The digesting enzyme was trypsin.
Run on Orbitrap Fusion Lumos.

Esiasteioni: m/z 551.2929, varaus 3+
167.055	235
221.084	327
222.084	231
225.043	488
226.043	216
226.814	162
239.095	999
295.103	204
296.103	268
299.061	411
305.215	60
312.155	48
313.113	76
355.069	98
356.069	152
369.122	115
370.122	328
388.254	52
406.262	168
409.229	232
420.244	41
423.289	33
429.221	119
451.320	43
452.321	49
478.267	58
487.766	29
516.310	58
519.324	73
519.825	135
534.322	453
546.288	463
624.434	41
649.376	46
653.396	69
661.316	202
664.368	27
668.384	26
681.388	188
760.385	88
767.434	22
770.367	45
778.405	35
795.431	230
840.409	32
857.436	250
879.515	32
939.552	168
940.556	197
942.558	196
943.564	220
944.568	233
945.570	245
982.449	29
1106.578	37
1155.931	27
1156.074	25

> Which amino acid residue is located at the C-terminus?
Arginine, i.e. R.

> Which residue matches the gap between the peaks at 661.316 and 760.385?
Difference 99.069, in line with valine (V) (residue mass 99.068).

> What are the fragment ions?
mz,ion
409.23,y3
546.29,y4
661.32,y5
760.39,y6
857.44,y7
429.22,y7(2+)
406.26,b1
534.32,b2
681.39,b3
795.43,b4
1106.58,b7
840.41,y7-17
516.31,b2-18
664.37,b3-17
778.41,b4-17
653.40,a3
767.43,a4
312.16,int PVD
305.22,tag ion

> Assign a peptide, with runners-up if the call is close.
[TMTpro]-TQFNPVDHPHR
Estimated confidence: 99%
Close rivals: none

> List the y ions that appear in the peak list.
y3, y4, y5, y6 and y7.

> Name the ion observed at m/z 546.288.
m/z 546.288 corresponds to y4, i.e. the last 4 residues (HPHR), charge 1+.

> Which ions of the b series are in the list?
b1, b2, b3, b4 and b7.

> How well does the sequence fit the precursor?
Calculated m/z 551.2923 implies an error of +1.1 ppm.